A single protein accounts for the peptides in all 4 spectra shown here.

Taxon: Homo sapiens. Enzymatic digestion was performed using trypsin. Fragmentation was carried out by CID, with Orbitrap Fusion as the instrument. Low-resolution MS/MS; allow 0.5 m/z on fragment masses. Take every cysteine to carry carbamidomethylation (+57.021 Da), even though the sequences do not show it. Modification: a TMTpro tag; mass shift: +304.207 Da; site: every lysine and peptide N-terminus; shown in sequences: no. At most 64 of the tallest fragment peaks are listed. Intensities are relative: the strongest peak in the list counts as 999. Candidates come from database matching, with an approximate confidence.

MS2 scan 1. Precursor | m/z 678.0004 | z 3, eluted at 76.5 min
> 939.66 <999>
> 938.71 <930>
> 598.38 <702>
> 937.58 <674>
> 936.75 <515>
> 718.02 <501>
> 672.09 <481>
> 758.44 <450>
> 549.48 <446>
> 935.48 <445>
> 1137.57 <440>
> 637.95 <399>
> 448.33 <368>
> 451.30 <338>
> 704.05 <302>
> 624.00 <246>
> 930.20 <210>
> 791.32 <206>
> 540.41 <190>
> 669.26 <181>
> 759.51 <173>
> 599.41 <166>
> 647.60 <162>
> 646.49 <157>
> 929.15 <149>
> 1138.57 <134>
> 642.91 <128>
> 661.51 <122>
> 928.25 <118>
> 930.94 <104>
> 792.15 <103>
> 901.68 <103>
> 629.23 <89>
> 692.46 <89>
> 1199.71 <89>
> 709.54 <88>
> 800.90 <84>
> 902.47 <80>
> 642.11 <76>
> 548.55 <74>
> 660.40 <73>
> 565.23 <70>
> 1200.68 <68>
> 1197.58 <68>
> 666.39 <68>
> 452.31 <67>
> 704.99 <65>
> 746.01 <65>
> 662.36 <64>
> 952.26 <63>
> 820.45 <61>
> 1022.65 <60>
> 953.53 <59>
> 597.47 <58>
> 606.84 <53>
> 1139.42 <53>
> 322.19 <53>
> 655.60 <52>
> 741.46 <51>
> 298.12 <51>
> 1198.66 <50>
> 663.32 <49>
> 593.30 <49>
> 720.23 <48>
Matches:
1. QCVQDSDHCFK, probability 99%
Peak labels: y4^2 = 448.33 | y1 = 451.30 | y1 isotope = 452.31 | y6-H2O^2 = 540.41 | y6^2 = 549.48 | a2 = 565.23 | b2 = 593.30 | y2 = 598.38 | y2 isotope = 599.41 | y7^2 = 606.84 | b8^2 = 637.95 | p-H2O^3 = 672.09 | b3 = 692.46 | b9^2 = 718.02 | y3-NH3 = 741.46 | y3 = 758.44 | y3 isotope = 759.51 | b10^2 = 791.32 | b4 = 820.45 | b5 = 935.48 | b6 = 1022.65 | b7 = 1137.57 | b7 isotope = 1138.57

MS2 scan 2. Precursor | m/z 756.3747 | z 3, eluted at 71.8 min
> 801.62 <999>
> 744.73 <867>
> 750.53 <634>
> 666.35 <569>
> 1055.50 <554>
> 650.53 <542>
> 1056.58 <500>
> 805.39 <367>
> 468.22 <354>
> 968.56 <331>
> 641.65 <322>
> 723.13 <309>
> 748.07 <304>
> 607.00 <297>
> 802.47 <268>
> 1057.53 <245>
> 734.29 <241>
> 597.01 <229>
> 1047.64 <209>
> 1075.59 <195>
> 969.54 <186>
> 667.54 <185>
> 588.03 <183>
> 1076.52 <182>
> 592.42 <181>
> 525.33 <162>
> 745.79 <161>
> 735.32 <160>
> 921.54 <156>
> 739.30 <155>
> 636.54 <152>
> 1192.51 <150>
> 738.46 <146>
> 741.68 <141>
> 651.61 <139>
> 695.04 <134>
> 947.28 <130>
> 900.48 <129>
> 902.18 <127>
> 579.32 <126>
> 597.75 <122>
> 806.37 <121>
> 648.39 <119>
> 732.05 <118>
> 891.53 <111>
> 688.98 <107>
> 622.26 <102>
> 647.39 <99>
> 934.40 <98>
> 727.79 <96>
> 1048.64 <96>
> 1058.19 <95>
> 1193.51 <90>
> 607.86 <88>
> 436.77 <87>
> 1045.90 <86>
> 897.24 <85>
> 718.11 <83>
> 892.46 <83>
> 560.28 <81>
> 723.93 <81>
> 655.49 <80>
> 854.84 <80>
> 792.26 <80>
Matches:
1. YPTPPSQHSYASSNAAER, probability 99%
Peak labels: b1 = 468.22 | y5 = 560.28 | y11^2 = 597.01 | b8^2 = 607.00 | y6 = 647.39 | b3-H2O = 648.39 | b9^2 = 650.53 | b3 = 666.35 | b3 isotope = 667.54 | b10^2 = 732.05 | y7 = 734.29 | p-H2O^3 = 750.53 | y15^2 = 801.62 | y8 = 805.39 | y8 isotope = 806.37 | y17^2 = 900.48 | y9 = 968.56 | y9 isotope = 969.54 | y10 = 1055.50 | b7 = 1075.59 | y11 = 1192.51 | y11 isotope = 1193.51

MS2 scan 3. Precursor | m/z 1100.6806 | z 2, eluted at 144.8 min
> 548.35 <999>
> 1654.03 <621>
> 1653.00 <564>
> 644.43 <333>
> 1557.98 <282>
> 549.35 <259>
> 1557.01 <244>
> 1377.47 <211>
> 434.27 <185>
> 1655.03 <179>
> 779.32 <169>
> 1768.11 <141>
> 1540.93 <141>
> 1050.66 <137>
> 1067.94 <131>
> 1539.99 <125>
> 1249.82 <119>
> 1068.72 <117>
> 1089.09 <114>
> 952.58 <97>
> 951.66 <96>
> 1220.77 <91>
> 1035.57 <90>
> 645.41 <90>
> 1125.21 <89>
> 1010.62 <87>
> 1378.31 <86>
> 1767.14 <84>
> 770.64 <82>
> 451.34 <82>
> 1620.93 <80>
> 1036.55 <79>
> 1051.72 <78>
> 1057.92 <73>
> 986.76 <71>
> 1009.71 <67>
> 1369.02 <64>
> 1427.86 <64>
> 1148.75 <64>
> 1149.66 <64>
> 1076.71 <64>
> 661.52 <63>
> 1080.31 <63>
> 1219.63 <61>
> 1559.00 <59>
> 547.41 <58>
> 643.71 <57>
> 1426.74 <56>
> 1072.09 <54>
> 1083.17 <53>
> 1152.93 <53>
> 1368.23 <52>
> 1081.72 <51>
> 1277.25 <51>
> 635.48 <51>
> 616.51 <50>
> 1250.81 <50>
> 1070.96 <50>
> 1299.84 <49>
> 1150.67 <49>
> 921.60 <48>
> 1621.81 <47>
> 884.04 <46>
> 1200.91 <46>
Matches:
1. EPLPPIVTFQLIPK, probability 99%
Peak labels: b1 = 434.27 | y1 = 451.34 | y2 = 548.35 | y2 isotope = 549.35 | b3 = 644.43 | b3 isotope = 645.41 | y3 = 661.52 | y11^2 = 779.32 | y13^2 = 884.04 | b6 = 951.66 | b7 = 1050.66 | b7 isotope = 1051.72 | y8 = 1249.82 | y8 isotope = 1250.81 | b10 = 1426.74 | b11 = 1539.99 | b11 isotope = 1540.93 | y11 = 1557.01 | y11 isotope = 1557.98 | b12 = 1653.00 | b12 isotope = 1654.03 | y13 = 1767.14

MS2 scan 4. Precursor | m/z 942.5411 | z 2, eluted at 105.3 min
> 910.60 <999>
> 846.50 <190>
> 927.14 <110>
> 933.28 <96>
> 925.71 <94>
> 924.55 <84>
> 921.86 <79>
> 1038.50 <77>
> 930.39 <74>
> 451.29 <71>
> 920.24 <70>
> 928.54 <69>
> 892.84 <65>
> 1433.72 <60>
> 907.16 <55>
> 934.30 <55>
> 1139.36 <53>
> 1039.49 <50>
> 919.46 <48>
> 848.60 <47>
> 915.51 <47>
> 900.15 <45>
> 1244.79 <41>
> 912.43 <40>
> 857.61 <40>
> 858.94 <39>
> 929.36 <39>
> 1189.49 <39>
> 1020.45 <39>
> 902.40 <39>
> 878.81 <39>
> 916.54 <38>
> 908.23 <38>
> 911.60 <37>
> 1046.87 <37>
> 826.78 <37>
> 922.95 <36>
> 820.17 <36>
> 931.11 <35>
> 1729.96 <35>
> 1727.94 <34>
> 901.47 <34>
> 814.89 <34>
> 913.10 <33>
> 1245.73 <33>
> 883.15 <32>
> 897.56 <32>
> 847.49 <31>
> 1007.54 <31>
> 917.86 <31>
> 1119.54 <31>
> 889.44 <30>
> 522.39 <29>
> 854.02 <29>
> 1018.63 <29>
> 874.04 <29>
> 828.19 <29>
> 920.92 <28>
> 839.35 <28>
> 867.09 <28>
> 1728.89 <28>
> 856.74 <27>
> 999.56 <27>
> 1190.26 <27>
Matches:
1. STM[Oxidation]PTSLPNLAK, probability 99%
Peak labels: y1 = 451.29 | y2 = 522.39 | y5 = 846.50 | y5 isotope = 847.49 | p-H2O^2 = 933.28 | b7-H2O = 1020.45 | b7 = 1038.50 | b7 isotope = 1039.49 | y9 = 1244.79 | y9 isotope = 1245.73 | b11 = 1433.72

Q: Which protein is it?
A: Neurogenic locus notch homolog protein 2 (NOTCH2, Q04721).